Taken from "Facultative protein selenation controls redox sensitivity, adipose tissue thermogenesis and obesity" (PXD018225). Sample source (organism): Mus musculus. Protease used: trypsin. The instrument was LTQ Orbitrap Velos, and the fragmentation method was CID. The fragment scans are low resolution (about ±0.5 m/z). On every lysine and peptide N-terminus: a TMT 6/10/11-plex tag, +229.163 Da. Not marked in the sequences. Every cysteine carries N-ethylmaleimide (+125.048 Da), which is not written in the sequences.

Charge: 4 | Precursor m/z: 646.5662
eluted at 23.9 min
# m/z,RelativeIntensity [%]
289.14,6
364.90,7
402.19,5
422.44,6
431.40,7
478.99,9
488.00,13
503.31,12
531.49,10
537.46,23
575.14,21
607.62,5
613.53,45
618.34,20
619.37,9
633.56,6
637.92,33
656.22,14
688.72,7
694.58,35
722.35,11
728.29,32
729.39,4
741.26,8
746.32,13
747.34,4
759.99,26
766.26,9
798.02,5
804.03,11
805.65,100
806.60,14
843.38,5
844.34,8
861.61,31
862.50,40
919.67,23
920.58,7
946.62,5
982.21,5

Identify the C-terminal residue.
That is arginine (R).

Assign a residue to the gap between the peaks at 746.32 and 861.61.
Observed 115.29, residue mass 115.03, matched to aspartate (D).

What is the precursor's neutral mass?
Applying (m/z − 1.00728) × 4 yields 2582.236 Da.

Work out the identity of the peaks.
- 289.14: y(2) +NR
- 402.19: y(3) +I
- 503.31: y(4) +T
- 618.34: y(5) +D
- 746.32: y(6) +Q
- 861.61: y(7) +D
- 431.40: y(7)²⁺
- 488.00: y(8)²⁺ +I
- 946.62: y(16)²⁺
- 982.21: y(17)²⁺ +A
- 741.26: b(11)²⁺
- 805.65: b(12)²⁺ +E
- 919.67: b(14)²⁺ +ID
- 843.38: y(7)-H2O
- 844.34: y(7)-NH3
- 619.37: y(5) iso1
- 747.34: y(6) iso1

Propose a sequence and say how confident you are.
NNYATMRPDSTEIDQDTINR (99%)

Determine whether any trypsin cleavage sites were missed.
Zero.

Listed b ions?
b11, b12 and b14.

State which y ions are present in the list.
y2, y3, y4, y5, y6, y7, y8, y16 and y17.

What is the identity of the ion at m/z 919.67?
m/z 919.67 represents b(14)²⁺, namely the first 14 residues (NNYATMRPDSTEID), charge 2+.